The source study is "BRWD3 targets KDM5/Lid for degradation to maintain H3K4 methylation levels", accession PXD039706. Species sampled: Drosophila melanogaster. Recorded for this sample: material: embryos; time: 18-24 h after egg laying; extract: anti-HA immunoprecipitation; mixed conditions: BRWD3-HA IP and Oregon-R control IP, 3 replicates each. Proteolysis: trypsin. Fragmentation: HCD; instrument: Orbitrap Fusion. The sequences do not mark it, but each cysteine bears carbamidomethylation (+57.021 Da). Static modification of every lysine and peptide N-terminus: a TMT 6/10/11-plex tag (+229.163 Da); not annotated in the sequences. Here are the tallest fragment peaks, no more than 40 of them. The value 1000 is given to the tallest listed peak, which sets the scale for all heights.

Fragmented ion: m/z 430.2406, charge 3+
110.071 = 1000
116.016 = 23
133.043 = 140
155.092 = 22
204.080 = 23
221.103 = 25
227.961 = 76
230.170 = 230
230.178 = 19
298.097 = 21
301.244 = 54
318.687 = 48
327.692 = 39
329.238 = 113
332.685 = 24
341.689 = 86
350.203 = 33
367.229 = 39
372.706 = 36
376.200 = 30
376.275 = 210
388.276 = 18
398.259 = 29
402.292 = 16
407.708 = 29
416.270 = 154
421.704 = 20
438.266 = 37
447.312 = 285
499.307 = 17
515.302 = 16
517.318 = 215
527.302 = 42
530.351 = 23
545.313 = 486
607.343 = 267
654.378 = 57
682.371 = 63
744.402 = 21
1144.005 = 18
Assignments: 376.275 y1 +K | 447.312 y2 +A | 607.343 y3 +C | 744.402 y4 +H | 372.706 y4++ | 329.238 b1 +V | 416.270 b2 +S | 545.313 b3 +E | 682.371 b4 +H | 341.689 b4++ | 421.704 b5++ +C | 398.259 b2-H2O | 527.302 b3-H2O | 332.685 b4-H2O++ | 301.244 a1 | 388.276 a2 | 517.318 a3 | 654.378 a4 | 298.097 int. HC | 110.071 imm H | 133.043 imm C(cam) | 230.170 intact tag
Assignment: VSEHCAK
Confidence: 0.99
Formula: C49[13C]8H95N13[15N]2O16S
Calculated monoisotopic mass: 1287.7011 Da
Error: -0.9 ppm
Share of listed intensity explained: 87%
Bond coverage: 6 of 6
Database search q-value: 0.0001
Stretches of unproven order: none